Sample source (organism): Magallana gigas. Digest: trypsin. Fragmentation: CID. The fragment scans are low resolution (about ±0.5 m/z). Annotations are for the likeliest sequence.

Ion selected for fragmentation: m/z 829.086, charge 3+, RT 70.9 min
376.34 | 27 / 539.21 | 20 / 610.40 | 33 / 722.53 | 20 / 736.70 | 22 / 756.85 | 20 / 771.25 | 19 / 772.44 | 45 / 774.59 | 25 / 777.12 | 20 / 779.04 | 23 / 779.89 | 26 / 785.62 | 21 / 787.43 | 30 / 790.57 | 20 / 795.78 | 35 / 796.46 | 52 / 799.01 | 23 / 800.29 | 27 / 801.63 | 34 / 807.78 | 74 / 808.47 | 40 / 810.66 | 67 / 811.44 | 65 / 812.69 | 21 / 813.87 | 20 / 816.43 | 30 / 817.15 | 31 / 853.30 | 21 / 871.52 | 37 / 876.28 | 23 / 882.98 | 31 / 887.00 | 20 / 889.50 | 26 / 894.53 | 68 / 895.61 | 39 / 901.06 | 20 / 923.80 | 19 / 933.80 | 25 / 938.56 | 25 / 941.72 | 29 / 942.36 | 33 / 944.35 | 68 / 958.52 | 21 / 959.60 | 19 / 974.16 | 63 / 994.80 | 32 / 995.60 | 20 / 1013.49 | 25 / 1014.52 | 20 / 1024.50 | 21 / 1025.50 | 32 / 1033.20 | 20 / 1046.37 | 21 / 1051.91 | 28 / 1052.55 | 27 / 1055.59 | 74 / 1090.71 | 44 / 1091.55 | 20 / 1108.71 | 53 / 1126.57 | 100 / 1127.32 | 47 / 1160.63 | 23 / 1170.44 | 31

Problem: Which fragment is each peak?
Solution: 376.34 y4, 539.21 y5, 610.40 y6, 772.44 b8 or y15(2+), 787.43 b16-H2O(2+), 796.46 b16(2+), 799.01 y16-H2O(2+), 807.78 y16(2+), 871.52 b9, 894.53 y9, 895.61 y9 isotope, 901.06 y18(2+), 938.56 b19(2+), 944.35 y19(2+), 974.16 b20(2+), 994.80 y20(2+), 1013.49 b11, 1014.52 b11 isotope, 1025.50 y10, 1051.91 y21(2+), 1055.59 b21(2+), 1108.71 y22(2+), 1126.57 b23(2+), 1160.63 b12, 1170.44 b24(2+)

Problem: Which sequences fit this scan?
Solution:
1. GVIINTSSVAAFDGQMGQVAYAASK (very high)

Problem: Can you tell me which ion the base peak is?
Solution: m/z: 1126.57 | Ion: b23(2+) | Description: the first 23 residues (GVIINTSSVAAFDGQMGQVAYAA), charge 2+

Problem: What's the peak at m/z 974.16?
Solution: The ion b20(2+) accounts for m/z 974.16: the first 20 residues (GVIINTSSVAAFDGQMGQVA), charge 2+.

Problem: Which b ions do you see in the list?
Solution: b9, b11, b12, b16, b19, b20, b21, b23 and b24.